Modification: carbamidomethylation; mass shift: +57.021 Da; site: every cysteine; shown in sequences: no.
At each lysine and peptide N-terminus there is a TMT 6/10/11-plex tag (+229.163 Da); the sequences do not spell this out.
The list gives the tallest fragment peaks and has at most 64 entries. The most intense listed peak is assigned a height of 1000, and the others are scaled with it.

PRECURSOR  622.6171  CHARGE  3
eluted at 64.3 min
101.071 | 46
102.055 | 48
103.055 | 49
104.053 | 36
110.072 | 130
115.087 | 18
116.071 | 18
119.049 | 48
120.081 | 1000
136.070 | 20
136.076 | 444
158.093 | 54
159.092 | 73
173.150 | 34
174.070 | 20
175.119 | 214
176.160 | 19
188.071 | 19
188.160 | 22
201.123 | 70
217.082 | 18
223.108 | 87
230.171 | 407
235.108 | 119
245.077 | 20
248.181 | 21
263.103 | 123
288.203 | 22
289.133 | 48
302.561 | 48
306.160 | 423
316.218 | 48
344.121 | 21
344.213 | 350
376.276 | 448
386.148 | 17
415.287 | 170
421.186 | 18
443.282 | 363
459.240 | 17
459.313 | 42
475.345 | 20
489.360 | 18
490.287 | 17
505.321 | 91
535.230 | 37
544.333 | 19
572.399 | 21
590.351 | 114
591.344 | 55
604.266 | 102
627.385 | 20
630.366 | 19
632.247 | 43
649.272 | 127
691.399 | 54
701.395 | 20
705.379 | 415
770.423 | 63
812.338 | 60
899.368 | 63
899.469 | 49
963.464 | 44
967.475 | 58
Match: NVFDFDSYNNDMR
Match probability: 0.99
Modifications: only the fixed ones
Elemental formula: C78[13C]4H117N20[15N]O27S
Organism: Mus musculus
Observed mass: 1864.829 Da
Order not shown by the fragments: F5-D6
Interpreted peaks: 120.081 is imm F | 136.076 is imm Y | 306.160 is y2 | 705.379 is b4 | 230.171 is cleaved tag | 443.282 is b2 | 344.213 is b1 | 175.119 is y1 | 415.287 is a2 | 649.272 is y5 | 263.103 is internal-FD | 235.108 is internal-FD-CO | 590.351 is b3 | 899.368 is y7 | 812.338 is y6 | 967.475 is b6 | 158.093 is y1-NH3 | 289.133 is y2-NH3 | 316.218 is a1 | 632.247 is y5-NH3 | 535.230 is y4 | 104.053 is imm M | 344.121 is internal-NND | 421.186 is y3

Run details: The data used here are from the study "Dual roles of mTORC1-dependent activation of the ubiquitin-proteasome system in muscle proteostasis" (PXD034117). Taxon: Mus musculus. The sample: material: skeletal muscle. Digestion of the proteins employed trypsin. Instrument used: Q Exactive HF.